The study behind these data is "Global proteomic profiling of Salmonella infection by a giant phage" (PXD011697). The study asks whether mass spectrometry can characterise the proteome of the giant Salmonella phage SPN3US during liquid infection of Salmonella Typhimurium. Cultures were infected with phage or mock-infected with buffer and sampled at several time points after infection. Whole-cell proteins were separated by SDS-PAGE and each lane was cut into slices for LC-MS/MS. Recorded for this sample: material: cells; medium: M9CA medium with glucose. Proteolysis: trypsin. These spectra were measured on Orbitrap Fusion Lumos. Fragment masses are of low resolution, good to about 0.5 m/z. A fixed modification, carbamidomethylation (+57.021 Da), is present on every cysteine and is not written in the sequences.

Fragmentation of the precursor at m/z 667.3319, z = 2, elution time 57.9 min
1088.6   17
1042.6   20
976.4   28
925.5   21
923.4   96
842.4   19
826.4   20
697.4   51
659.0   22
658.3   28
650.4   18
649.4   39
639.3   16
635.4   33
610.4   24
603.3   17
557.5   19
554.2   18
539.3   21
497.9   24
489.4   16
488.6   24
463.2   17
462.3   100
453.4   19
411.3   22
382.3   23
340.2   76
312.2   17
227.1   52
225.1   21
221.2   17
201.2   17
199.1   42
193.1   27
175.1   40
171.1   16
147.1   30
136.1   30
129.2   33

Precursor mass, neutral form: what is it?
In daltons, 1332.649, from (m/z − 1.00728) × 2.

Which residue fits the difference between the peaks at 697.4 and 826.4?
gap=129.0; residue=glutamate (E); residue mass=129.0

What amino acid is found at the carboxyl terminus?
Arginine [R].

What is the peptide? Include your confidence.
* [-17.0265]-QLDAPESALNHR | high

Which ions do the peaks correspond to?
y1 175.1
b2 225.1
y2 312.2
b3 340.2
b4 411.3
y8-H2O++ 453.4
y8++ 462.3
y9++ 497.9
y4 539.3
y5 610.4
prec-H2O++ 658.3
y6 697.4
y7 826.4
y8 923.4
y9-H2O 976.4

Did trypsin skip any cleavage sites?
Count: 0.